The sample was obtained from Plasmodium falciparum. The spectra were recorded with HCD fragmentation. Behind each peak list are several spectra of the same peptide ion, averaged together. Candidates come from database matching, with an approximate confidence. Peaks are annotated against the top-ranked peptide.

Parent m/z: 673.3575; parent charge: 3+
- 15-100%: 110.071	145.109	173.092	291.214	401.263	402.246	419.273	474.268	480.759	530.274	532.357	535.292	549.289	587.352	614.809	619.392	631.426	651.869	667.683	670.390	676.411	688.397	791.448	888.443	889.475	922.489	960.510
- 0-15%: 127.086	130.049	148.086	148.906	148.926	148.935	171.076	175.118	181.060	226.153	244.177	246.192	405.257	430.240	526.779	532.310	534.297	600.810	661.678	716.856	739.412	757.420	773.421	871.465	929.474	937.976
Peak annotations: Imm-H (110.071) | cleaved tag (145.109) | b1 (244.177) | y1 (291.214) | y2-H2O (401.263) | y2-NH3 (402.246) | y2 (419.273) | b3 (474.268) | y3 (532.357) | b9++ (549.289) | b4 (587.352) | b10++ (614.809) | y4 (619.392) | prec-NH3+++ (667.683) | b5-H2O (670.390) | y5 (676.411) | b5 (688.397) | b6-H2O (757.420) | y6-NH3 (773.421) | b7-H2O (871.465) | b7 (889.475) | b8 (960.510)
Matches:
1) [+144.1021]-VTELTSNAHMNGSIQK[+144.1021] (99%)
Modifications: an iTRAQ 4-plex tag on the N-terminus and an iTRAQ 4-plex tag on K16
Chemical formula: C79[13C]6H144N24[15N]2O28S
Calculated mass: 2017.0506 Da
Intensity explained: 60%
Residues the ladder does not order: T2-E3, S6-N7